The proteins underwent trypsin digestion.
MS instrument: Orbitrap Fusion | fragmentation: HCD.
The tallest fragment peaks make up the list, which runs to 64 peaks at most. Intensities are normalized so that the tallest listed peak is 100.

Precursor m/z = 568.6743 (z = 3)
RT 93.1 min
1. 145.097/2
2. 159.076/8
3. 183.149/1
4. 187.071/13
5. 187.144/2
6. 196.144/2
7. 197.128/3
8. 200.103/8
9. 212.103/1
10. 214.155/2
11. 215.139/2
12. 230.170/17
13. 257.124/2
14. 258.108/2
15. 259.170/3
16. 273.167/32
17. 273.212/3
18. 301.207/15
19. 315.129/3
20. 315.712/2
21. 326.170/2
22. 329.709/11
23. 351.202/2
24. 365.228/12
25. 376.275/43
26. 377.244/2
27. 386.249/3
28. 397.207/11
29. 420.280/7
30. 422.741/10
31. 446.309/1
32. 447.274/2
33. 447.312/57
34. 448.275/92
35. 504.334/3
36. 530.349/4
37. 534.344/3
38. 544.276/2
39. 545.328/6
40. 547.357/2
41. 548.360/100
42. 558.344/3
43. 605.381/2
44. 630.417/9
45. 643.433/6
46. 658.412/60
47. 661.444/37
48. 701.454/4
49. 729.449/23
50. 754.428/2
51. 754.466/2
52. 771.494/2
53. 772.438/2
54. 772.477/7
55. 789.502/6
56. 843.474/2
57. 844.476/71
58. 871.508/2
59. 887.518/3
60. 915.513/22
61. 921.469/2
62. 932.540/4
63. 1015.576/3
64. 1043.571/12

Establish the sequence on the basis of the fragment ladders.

The 3+ precursor at m/z 568.6743 corresponds to a neutral mass of 1703.001 Da.

y series, read from the C-terminus, beginning at water plus a proton (19.018):
y1 376.275: +357.257 = K(+229.16)
y2 447.312: +71.037 = A
y3 548.360: +101.048 = T
y4 661.444: +113.084 = L/I
y5 789.502: +128.058 = Q
Subtract the last y ion from the whole peptide (MH+): 914.51 = a stretch that the mass alone does not identify

b ladder as read from the N-terminus, with a proton (1.007) as the base:
b1 301.207: +300.200 = A with the terminal +229.16
b2 448.275: +147.068 = F
b3 545.328: +97.053 = P
b4 658.412: +113.084 = L/I
b5 729.449: +71.037 = A
b6 844.476: +115.027 = D
b7 915.513: +71.037 = A
b8 1043.571: +128.058 = Q

The matching sequence is [+229.1629]-AFPLADAQLTAK[+229.1629], which has a calculated mass of 1703.002 Da. The steps do not tell L from I, so the letters chosen there are not shown by the ladders.

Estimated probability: 99%
Peak assignments: y1 at 376.28; y2 at 447.31; y3 at 548.36; y4 at 661.44; y5 at 789.50; b1 at 301.21; b2 at 448.28; b3 at 545.33; b4 at 658.41; b5 at 729.45; b6 at 844.48; b7 at 915.51; b8 at 1043.57; y3-H2O at 530.35; y4-H2O at 643.43; y5-H2O at 771.49; y5-NH3 at 772.48; y5-H2O^2 at 386.25; a1 at 273.21; a2 at 420.28; a4 at 630.42; a5 at 701.45; a7 at 887.52; a8 at 1015.58; internal-AD-CO at 159.08; internal-AD at 187.07; internal-LT-CO at 187.14; internal-LT-H2O at 197.13; internal-AQ at 200.10; internal-LT at 215.14; internal-ADA at 258.11; internal-DAQ at 315.13; internal-PLAD at 397.21; cleaved tag at 230.17